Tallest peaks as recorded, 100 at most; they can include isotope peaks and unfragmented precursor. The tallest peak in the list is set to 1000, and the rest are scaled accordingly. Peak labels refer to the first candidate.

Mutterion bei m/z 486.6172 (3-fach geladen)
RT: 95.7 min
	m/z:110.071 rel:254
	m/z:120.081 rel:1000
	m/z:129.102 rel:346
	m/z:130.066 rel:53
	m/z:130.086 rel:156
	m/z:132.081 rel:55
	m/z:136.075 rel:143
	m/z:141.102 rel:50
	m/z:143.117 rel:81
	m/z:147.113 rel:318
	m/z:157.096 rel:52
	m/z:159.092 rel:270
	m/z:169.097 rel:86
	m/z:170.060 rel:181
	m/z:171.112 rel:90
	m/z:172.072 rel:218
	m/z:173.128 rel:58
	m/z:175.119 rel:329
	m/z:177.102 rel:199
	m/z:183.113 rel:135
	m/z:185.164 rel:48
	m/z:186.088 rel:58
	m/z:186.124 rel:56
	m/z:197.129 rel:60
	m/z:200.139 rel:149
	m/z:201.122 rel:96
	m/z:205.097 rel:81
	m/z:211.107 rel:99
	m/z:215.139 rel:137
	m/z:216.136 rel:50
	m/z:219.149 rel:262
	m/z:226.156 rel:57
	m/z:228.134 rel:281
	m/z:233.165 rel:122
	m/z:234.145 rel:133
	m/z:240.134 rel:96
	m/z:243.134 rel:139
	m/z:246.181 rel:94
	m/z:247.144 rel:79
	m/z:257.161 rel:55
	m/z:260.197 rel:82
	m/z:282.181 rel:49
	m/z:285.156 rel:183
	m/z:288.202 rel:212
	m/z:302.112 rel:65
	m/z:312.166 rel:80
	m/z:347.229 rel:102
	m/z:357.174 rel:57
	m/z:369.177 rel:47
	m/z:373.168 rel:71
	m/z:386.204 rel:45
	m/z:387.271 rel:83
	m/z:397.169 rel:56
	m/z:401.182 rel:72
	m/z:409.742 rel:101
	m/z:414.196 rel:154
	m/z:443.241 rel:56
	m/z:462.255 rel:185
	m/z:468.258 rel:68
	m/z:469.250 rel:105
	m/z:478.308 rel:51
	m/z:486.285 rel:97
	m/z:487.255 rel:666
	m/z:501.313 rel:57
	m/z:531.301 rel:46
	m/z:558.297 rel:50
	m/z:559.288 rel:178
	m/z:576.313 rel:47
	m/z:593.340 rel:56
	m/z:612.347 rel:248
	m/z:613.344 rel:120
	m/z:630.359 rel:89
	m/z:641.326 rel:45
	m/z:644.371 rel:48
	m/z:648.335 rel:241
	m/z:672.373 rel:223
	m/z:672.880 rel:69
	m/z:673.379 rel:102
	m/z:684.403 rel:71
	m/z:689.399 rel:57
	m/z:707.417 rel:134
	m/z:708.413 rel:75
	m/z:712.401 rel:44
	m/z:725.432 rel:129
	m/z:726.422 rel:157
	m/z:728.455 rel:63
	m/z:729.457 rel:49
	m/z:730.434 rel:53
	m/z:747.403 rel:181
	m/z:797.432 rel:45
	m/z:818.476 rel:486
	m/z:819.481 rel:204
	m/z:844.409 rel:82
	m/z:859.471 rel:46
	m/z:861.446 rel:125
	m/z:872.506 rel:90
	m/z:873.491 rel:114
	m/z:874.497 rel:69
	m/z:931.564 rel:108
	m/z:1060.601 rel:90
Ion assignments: y1 (147.113), y2 (260.197), y4 (478.308), y7 (818.476), y7++ (409.742), y8 (931.564), y9 (1060.601), y11++ (644.371), b2 (171.112), b3 (285.156), y1-H2O (129.102), y1-NH3 (130.086), a2 (143.117), a3 (257.161), int. GNIE (414.196), int. PKDAF (559.288), int. PKDAFI (672.373), imm. F (120.081), int. PKDAFI 13C (673.379), y7 13C (819.481)
Hits: {"IGNIEIPKDAFIK": "high"}
Mods: none
Molecular formula: C68H112N16O19
Calculated monoisotopic mass: 1456.8290 Da
Error: +0.6 ppm
Share of listed intensity explained: 31%
Bonds covered: 8 of 12
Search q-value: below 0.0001
Precursor neutral mass: 1456.830 Da
Order not fixed by the main ion series: I1-G2, P7-D9, A10-F11

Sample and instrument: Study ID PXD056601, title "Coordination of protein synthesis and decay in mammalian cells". The sample is from Mus musculus. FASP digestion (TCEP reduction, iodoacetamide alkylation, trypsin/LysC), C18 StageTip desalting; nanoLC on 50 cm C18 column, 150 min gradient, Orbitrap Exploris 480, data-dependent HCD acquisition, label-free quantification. The digestion used trypsin. For these measurements the instrument was Orbitrap Exploris 480 and fragmentation was done by HCD.